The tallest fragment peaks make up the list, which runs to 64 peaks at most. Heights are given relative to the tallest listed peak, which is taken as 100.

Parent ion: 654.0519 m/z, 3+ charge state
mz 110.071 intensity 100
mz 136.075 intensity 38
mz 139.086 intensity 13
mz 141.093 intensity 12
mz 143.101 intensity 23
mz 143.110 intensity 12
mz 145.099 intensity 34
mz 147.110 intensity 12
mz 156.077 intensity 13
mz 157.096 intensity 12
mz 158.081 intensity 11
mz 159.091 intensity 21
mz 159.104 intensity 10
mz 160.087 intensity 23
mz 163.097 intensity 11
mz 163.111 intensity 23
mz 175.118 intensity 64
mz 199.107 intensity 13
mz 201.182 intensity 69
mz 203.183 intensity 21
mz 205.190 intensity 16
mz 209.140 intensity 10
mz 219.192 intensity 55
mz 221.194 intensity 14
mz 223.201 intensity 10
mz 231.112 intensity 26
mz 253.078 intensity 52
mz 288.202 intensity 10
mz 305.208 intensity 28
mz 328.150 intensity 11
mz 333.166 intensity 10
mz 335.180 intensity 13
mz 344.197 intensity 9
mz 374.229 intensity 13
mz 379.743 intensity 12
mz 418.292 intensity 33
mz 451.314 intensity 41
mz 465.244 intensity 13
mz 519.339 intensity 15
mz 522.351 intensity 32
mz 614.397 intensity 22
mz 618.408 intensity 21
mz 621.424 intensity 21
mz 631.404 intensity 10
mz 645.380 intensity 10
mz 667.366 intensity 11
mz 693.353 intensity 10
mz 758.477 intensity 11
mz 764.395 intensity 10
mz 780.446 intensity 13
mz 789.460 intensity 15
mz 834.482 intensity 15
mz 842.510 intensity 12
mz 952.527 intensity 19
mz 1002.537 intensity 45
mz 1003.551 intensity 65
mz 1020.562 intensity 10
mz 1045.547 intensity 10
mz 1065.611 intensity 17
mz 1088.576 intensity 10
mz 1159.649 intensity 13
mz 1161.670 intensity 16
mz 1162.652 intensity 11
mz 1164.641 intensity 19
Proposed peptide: (itraq8)-LLEEYLHHVAK(itraq8) (confidence 99%)
Mods: an iTRAQ 8-plex tag on the N-terminus and an iTRAQ 8-plex tag on K11
Molecular formula: C77[13C]14H146N22[15N]2O23
Precursor error: -3.3 ppm
Intensity explained: 27%
Backbone bonds with an ion: 8 of 10
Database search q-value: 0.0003
Protein: Serine/threonine-protein phosphatase 4 regulatory subunit 2 (C7M84_024161, A0A423U1X0)
Measured neutral mass: 1959.134 Da
Residues whose order the peaks leave open: L2-E4
What each peak is:
  110.07 immonium H
  136.08 immonium Y
  305.21 intact tag
  379.74 y4²⁺
  418.29 b1
  451.31 y1
  522.35 y2
  621.42 y3
  758.48 y4
  789.46 b4
  952.53 b5
  1065.61 b6

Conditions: Sample origin: Penaeus vannamei. Conditions of this sample: material: hepatopancreas; treatment: white spot syndrome virus infection; time: 12 h post infection. Enzyme used for proteolysis: trypsin. Measurements were performed with Q Exactive HF as the instrument.